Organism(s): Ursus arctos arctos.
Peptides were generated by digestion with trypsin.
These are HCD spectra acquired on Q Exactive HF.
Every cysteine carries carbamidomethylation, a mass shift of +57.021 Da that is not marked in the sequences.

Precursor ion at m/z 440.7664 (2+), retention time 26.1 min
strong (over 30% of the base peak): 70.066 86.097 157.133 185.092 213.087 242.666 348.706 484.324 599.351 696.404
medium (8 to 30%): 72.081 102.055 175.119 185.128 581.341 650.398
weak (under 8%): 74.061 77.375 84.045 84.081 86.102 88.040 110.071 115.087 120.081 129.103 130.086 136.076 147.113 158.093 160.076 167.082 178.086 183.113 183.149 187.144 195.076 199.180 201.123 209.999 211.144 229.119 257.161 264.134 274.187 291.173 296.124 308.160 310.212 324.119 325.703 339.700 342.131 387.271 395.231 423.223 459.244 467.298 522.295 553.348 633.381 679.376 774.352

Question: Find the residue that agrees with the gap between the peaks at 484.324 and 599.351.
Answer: Gap of 115.027 observed, consistent with residue mass 115.027 for serine (S) with formylation.

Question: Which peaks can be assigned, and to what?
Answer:
175.119: y(1) +R
274.187: y(2) +V
387.271: y(3) +I
484.324: y(4) +P
242.666: y(4)++
599.351: y(5) +S[Formyl]
696.404: y(6) +P
348.706: y(6)++
185.128: b(2) +AL
158.093: y(1)-NH3
257.161: y(2)-NH3
467.298: y(4)-NH3
581.341: y(5)-H2O
291.173: y(5)-H2O++
679.376: y(6)-NH3
339.700: y(6)-H2O++
157.133: a(2)
183.149: int. LP-CO
185.092: int. PS[Formyl]-CO
195.076: int. PS[Formyl]-H2O
211.144: int. LP
213.087: int. PS[Formyl]
310.212: int. PIV
423.223: int. LPS[Formyl]P
522.295: int. PS[Formyl]PIV
70.066: immonium P
72.081: immonium V
86.097: immonium L/I

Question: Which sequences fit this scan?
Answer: ALPS[Formyl]PIVR [very likely, 90%]

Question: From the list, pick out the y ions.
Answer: y1, y2, y3, y4, y5 and y6.

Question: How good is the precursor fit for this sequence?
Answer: The m/z calculates to 440.7662, so the error is +0.5 ppm.

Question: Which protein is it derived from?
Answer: Ig-like domain-containing protein (A0A452RR23, Ursus americanus), residues 227 to 234; it is shared, with other genes numbering 3.

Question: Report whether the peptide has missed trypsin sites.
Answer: It has none.